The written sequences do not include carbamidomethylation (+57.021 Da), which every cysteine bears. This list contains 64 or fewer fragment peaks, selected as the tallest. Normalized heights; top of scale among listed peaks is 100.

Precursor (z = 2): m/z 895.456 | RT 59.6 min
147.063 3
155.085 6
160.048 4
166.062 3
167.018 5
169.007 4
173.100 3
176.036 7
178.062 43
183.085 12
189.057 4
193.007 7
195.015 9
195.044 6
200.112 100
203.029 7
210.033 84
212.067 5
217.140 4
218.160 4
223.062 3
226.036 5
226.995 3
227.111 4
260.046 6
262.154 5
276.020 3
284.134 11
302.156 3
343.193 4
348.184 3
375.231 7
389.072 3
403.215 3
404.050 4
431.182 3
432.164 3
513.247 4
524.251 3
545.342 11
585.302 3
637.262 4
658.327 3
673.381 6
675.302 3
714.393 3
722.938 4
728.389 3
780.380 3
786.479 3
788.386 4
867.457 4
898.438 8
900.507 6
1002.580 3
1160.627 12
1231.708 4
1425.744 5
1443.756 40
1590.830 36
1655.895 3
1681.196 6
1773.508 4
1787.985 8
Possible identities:
* AQFPDASATDLQGLIDK: secure, 99%
Modified residues: none | Formula: C78H124N20O28 | Intensity explained: 44% | Bonds covered: 10 of 16 | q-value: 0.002 | Precursor neutral mass: 1788.897 Da
Peak labels: b2-NH3 (183.09); b2 (200.11); y2 (262.15); internal-PDA (284.13); y3 (375.23); y5 (545.34); y6 (673.38); y7 (786.48); b8 (788.39); y9 (1002.58); y11 (1160.63); y12 (1231.71); y14-H2O (1425.74); y14 (1443.76); y15 (1590.83)

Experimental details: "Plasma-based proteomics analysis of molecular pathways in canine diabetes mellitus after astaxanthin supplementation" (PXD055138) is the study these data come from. The sample derives from Canis lupus familiaris. Experimental condition: material: blood plasma (pooled within group); health: diabetes mellitus; time: day 0; method: nano-LC C18, positive mode, Q-TOF compact, label-free. Protease used: trypsin.